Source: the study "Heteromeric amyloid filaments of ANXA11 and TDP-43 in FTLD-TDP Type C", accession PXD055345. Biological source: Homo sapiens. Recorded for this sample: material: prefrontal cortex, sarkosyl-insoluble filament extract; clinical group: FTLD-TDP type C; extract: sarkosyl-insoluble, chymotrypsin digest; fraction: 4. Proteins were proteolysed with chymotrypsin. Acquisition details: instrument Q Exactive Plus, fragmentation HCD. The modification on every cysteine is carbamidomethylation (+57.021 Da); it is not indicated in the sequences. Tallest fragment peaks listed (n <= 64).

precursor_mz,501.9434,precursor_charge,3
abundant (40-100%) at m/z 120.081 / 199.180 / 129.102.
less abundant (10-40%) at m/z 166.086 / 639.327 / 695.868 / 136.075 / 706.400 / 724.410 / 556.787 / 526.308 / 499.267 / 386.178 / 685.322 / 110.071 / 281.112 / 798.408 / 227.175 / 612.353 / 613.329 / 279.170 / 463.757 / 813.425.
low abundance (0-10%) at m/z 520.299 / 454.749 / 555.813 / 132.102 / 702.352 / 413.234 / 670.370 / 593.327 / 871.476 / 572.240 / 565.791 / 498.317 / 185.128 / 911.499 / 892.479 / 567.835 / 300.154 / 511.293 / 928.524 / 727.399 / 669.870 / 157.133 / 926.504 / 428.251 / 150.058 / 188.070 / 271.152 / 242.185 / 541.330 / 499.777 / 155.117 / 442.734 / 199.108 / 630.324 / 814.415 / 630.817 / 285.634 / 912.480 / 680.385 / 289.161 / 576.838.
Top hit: LINRN[Deamidated]GELKLADF
Est. probability: 0.85
Other contenders: LIN[Deamidated]RNGELKLADF (prob. 0.10)
The fragments leave the site open.
Mods: deamidation on N5
Chemical formula: C67H110N18O21
Calculated monoisotopic mass: 1502.8093 Da
Precursor error: -0.6 ppm
From protein: Cyclin-dependent kinase 5 (CDK5, Q00535)
Protein's organism: Homo sapiens
Neutral mass: 1502.808 Da
Annotated peaks (top candidate): {"immonium F": 120.081, "internal-LA-CO": 157.133, "y1": 166.086, "internal-LA": 185.128, "a2": 199.180, "b2": 227.175, "internal-LK": 242.185, "internal-NR": 271.152, "y2": 281.112, "internal-GEL": 300.154, "internal-NRN[Deamidated]": 386.178, "internal-GELK": 428.251, "b9-H2O^2+": 511.293, "b9^2+": 520.299, "b10-H2O^2+": 567.835, "b10^2+": 576.838, "y5": 593.327, "y11-H2O^2+": 630.324, "y11-NH3^2+": 630.817, "y11^2+": 639.327, "b12^2+": 669.870, "b12^2+ iso1": 670.370, "y12^2+": 695.868, "b7": 798.408, "y8": 892.479, "b8": 911.499}